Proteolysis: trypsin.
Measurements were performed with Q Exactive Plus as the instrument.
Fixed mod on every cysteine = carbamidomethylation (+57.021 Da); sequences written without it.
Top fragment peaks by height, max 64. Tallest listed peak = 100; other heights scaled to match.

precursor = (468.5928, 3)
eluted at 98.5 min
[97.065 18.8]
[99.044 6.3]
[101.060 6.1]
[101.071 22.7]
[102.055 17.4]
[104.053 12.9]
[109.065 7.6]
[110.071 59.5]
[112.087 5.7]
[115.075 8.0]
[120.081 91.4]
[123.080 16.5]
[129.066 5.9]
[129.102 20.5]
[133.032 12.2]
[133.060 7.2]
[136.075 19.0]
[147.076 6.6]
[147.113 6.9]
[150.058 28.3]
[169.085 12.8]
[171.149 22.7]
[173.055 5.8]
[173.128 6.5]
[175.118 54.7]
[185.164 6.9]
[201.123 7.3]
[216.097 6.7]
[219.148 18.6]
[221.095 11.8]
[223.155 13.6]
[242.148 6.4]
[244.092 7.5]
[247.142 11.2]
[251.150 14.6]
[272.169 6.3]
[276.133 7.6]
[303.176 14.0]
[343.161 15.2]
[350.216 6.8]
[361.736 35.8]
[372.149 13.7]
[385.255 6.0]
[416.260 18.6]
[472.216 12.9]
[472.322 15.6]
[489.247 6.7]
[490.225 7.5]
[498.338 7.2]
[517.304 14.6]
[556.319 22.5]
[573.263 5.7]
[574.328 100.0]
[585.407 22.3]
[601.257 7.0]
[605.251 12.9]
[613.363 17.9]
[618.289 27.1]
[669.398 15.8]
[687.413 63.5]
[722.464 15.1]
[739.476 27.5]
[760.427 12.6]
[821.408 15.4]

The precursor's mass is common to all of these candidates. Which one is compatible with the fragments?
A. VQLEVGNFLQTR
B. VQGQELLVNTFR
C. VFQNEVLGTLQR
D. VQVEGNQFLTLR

Option C, VFQNEVLGTLQR.

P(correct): 99%
Ion assignments: 574.328 = y(5), 120.081 = immonium F, 687.413 = y(6), 175.118 = y(1), 618.289 = b(5), 101.071 = immonium Q, 556.319 = y(5)-18, 416.260 = y(3), 219.148 = a(2), 102.055 = immonium E, 669.398 = y(6)-18, 343.161 = internal-NEV, 517.304 = y(4), 303.176 = y(2), 372.149 = internal-QNE, 472.216 = b(4)-17, 247.142 = b(2), 276.133 = internal-FQ, 244.092 = internal-NE, 601.257 = b(5)-17, 489.247 = b(4), 216.097 = internal-NE-28, 242.148 = internal-LQ, 112.087 = immonium R-17